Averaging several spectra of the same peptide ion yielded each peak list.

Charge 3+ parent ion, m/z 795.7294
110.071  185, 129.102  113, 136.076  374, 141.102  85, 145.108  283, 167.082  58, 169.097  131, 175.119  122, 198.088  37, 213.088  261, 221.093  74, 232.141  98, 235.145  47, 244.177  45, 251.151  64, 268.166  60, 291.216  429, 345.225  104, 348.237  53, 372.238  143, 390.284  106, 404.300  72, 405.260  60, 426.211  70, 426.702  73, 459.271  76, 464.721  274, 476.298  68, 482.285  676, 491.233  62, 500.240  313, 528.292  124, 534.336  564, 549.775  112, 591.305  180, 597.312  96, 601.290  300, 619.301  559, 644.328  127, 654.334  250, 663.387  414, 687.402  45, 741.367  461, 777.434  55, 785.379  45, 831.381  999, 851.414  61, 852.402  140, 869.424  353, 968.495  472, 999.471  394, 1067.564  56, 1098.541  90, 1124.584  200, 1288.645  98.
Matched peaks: b6 = 831.381, y4 = 482.285, b4 = 619.301, y9 = 968.495, y7 = 741.367, b8 = 999.471, Imm-Y = 136.076, y8 = 869.424, b4-18 = 601.290, whole tag = 145.108, int PD = 213.088, y6 = 654.334, y11 = 1124.584, Imm-H = 110.071, a4 = 591.305, b2 = 372.238, y8-17 = 852.402, int PA = 169.097, y12^2+ = 644.328, y1 = 175.119, y3 = 345.225, y2 = 232.141, y5 = 597.312, b9 = 1098.541, int PA-28 = 141.102, b3 = 459.271, int YG = 221.093, y8-17^2+ = 426.702, y8-18^2+ = 426.211, int HI = 251.151, y8-18 = 851.414, int PAV = 268.166, y10 = 1067.564, b1 = 244.177
Top candidate: [+144.1021]-VQSC[+57.0215]PDPAVYGVVQSGDHIGR
Est. probability: 99%
Formula: C99[13C]3H161N30[15N]O33S
Theoretical neutral mass: 2384.1665 Da
Order not fixed by the main ion series: P5-D6, P7-A8

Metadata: The sample analysed here came from Plasmodium falciparum. Fragmentation | HCD.